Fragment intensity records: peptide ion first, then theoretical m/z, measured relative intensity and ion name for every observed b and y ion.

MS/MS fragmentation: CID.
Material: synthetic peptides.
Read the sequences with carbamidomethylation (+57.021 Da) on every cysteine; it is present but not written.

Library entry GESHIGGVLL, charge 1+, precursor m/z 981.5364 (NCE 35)
411.162;5 = b4+
524.246;25 = b5+
571.381;4 = y6+
581.268;6 = b6+
638.289;8 = b7+
708.440;6 = y7+
737.358;100 = b8+
795.472;24 = y8+
850.442;97 = b9+

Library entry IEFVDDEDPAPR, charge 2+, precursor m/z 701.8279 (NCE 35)
243.134;22 = b2+
272.172;15 = y2+
343.209;7 = y3+
390.202;33 = b3+
400.183;3 = y7++
440.262;95 = y4+
489.271;16 = b4+
507.230;8 = y9++
555.289;36 = y5+
580.765;37 = y10++
604.298;13 = b5+
645.286;22 = y11++
684.331;48 = y6+
719.325;8 = b6+
799.358;27 = y7+
848.367;12 = b7+
914.385;100 = y8+
963.394;59 = b8+
1013.453;42 = y9+
1060.447;3 = b9+
1131.484;16 = b10+
1160.522;63 = y10+
1228.537;37 = b11+
1289.564;2 = y11+

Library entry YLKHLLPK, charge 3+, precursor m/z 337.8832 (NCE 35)
147.113;18 = y1+
179.128;1 = y3++
235.670;15 = y4++
244.166;53 = y2+
271.658;34 = b4++
277.155;16 = b2+
304.200;20 = y5++
328.200;100 = b5++
357.250;25 = y3+
368.247;39 = y6++
384.742;20 = b6++
405.250;5 = b3+
424.789;45 = y7++
433.268;31 = b7++
470.334;19 = y4+
542.309;15 = b4+
607.393;20 = y5+
655.393;7 = b5+
768.477;3 = b6+